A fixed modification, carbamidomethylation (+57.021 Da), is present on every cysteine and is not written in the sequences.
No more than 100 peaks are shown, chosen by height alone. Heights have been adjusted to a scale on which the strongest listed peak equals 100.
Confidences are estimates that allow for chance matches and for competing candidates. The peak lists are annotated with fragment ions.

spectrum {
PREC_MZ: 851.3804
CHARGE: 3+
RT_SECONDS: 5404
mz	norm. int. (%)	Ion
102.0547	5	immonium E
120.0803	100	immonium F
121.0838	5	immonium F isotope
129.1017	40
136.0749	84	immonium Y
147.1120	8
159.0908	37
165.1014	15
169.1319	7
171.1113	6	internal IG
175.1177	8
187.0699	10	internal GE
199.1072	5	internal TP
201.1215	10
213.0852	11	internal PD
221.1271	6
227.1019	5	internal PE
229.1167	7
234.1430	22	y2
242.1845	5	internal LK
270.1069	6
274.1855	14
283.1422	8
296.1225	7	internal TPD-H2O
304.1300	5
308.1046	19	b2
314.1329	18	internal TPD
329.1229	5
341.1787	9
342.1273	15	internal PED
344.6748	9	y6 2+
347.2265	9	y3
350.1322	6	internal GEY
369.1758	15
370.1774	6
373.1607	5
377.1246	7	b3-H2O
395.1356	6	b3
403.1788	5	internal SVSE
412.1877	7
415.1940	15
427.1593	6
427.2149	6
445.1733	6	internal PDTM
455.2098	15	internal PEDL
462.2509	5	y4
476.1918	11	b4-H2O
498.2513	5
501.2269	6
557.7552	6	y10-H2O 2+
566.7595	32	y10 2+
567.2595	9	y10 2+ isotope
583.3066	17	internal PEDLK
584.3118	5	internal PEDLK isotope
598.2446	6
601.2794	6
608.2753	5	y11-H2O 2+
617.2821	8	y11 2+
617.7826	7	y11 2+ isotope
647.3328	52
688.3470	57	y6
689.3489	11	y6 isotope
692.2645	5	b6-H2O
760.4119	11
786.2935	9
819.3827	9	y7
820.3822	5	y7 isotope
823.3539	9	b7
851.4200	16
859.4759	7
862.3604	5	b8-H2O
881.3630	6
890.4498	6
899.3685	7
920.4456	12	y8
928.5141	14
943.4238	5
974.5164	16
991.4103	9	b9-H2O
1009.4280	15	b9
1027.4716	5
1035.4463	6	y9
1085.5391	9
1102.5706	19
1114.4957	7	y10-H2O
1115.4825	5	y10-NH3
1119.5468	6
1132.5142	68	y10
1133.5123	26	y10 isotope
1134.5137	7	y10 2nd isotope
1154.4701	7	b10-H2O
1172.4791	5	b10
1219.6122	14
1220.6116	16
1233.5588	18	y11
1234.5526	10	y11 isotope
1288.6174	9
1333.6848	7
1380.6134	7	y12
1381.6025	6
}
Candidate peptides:
  FCSVSEIGEYFTPDTMPEDLKS	0.99
Chemical formula: C112H166N24O40S2; Error: +2.3 ppm; Intensity explained: 61%; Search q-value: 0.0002; Source protein: CRAL-TRIO domain-containing protein (Mp_4g01620, A0AAF6B585); Stretches of unproven order: F1-C2, V4-I7, G8-E9, P17-E18, K21-S22
Probably co-isolated: DIWWQDVIPSQSTK, charge 2, m/z 851.93; its peaks: y1 147.1120, b2 229.1167, b3 415.1940, y6 647.3328, y7 760.4119, y8 859.4759, b7 943.4238, y10 1102.5706

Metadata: Organism of origin: Marchantia polymorpha. Recorded for this sample: run type: fraction series; material: thallus with rhizoids; pooled conditions: Tak-1, Tak-2, Mpfer-1, Mpmri-1; extract: strong cation exchange fractionation; fraction: SCX fraction 6. Proteins were subjected to digestion with trypsin. Peptides were fragmented with HCD and the spectra were recorded on Q Exactive Plus.